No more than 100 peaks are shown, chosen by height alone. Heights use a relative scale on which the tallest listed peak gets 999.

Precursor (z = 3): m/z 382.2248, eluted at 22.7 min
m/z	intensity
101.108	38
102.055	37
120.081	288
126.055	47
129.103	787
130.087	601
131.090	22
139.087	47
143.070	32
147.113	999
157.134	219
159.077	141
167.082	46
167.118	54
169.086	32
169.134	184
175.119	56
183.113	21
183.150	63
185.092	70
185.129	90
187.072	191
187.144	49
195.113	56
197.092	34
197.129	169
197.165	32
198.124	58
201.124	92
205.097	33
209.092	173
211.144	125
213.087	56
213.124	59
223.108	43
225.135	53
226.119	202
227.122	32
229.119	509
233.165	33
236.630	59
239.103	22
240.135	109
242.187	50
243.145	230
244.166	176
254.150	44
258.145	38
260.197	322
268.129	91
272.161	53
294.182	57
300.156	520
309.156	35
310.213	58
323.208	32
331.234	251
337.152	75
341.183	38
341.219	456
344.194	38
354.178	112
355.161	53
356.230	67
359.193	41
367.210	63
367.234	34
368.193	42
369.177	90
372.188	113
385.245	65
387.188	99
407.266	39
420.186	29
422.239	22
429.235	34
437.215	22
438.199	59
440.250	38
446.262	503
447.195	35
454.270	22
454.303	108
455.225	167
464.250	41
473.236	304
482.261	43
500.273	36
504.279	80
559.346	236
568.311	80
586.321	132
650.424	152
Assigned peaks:
147.11,y1+
260.20,y2+
331.23,y3+
446.26,y4+
559.35,y5+
243.15,b2+
372.19,b3+
473.24,b4+
586.32,b5+
129.10,y1-H2O+
130.09,y1-NH3+
242.19,y2-H2O+
429.24,y4-NH3+
225.14,b2-H2O+
226.12,b2-NH3+
354.18,b3-H2O+
355.16,b3-NH3+
455.23,b4-H2O+
568.31,b5-H2O+
344.19,a3+
300.16,internal LDA
341.18,internal KET-H2O
359.19,internal KET
101.11,immonium K
102.06,immonium E
131.09,y1-NH3+ M+1
227.12,b2-NH3+ M+1
Candidate: NKETLLDAIK [99%]
Calculated mass: 1143.6499 Da
Backbone bonds with an ion: 8 of 9
Protein's organism: Equus caballus
Neutral mass: 1143.653 Da
Stretches of unproven order: N1-K2

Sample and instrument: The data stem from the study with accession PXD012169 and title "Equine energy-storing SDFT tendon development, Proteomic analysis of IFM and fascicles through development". The specimen is from Equus caballus. Recorded for this sample: material: superficial digital flexor tendon fascicles; time: 0 days (not weight-bearing). Proteolysis was carried out with trypsin. The measurements were made on Q Exactive.